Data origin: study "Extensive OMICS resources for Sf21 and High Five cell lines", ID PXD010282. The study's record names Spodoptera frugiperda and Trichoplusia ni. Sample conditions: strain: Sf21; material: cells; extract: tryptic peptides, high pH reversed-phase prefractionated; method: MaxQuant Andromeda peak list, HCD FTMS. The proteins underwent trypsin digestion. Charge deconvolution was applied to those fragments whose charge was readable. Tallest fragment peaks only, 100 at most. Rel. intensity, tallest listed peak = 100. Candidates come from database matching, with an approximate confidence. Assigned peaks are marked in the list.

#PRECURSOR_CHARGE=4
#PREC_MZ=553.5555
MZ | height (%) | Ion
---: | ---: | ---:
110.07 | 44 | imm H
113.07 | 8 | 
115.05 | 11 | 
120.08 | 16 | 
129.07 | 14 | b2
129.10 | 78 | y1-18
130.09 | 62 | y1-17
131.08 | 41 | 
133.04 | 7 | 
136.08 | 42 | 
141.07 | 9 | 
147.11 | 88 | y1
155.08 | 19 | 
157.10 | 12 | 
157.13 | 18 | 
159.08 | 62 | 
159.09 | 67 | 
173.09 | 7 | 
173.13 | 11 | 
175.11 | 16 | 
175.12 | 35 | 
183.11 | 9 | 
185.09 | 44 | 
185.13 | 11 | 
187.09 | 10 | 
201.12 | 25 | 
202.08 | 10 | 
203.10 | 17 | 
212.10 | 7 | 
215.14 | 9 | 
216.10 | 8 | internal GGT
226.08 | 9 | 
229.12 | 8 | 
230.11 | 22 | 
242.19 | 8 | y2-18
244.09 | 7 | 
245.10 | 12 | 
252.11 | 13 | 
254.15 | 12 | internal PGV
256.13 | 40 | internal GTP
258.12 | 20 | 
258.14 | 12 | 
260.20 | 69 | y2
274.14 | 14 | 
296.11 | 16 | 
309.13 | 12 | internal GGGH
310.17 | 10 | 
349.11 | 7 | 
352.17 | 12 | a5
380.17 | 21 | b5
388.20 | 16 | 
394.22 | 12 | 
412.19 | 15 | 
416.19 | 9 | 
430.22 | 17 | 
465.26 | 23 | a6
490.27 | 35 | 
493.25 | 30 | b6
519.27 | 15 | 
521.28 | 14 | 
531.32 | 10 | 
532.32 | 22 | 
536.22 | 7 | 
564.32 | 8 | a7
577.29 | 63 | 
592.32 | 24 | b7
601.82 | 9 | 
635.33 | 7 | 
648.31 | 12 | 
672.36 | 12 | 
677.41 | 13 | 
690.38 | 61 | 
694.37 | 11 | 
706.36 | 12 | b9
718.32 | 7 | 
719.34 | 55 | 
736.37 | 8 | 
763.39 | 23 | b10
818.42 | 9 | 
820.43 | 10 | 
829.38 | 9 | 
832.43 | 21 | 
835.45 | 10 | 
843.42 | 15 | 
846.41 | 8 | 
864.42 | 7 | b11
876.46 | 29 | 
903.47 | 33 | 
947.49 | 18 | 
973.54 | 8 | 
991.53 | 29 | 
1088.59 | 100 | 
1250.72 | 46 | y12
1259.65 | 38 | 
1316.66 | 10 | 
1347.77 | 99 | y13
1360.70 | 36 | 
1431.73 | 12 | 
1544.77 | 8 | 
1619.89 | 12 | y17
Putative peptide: AGGGHLVGGGTPGVVRPAPAQDIK, high, 90%
Mods: none
Chemical formula: C96H159N31O29
Calculated monoisotopic mass: 2210.1920 Da
Matched intensity: 33%
Backbone bonds with an ion: 10 of 23
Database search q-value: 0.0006
Observed mass: 2210.193 Da